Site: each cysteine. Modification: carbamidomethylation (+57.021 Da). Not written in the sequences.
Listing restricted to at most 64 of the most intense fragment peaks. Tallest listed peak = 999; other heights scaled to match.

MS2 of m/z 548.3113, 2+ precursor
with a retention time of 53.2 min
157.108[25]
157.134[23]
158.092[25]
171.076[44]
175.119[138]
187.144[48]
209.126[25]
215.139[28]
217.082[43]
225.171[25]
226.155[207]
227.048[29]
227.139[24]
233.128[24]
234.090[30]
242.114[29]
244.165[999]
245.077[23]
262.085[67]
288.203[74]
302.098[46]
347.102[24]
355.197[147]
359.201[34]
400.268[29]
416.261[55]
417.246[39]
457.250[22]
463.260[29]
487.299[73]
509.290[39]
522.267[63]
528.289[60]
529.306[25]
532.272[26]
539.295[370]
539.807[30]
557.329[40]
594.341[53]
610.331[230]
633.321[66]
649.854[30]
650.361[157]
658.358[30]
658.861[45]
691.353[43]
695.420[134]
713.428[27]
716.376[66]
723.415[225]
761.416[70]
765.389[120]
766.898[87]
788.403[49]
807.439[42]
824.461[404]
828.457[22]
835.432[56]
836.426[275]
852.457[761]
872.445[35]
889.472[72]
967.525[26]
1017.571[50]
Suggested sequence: RLGPDALEPK (prob. 90%)
Calculated mass: 1094.6084 Da
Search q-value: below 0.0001
Order not shown by the fragments: R1-D5, P9-K10
Interpreted peaks:
226.155	y2-H2O
227.139	y2-NH3
244.165	y2
355.197	y3-H2O
522.267	b5-NH3
539.295	b5
557.329	y5
610.331	b6
695.420	a7
723.415	b7
824.461	a8
835.432	b8-NH3
852.457	b8
Likely also present: LTDEGLKQKTDELR (3+, m/z 549.30): y1 175.119, b2 215.139, y2 288.203, y3 417.246, y4 532.272, y5 633.321, y6 761.416, y7 889.472, y8 1017.571

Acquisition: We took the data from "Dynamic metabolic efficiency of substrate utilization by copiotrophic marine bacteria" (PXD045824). The study covers Alteromonas macleodii and Ruegeria pomeroyi DSS-3. Recorded for this sample: strain: DSS-3; material: cells; medium: glucose + acetate. Digestion of the proteins employed trypsin. The mass spectrometer was Orbitrap Fusion.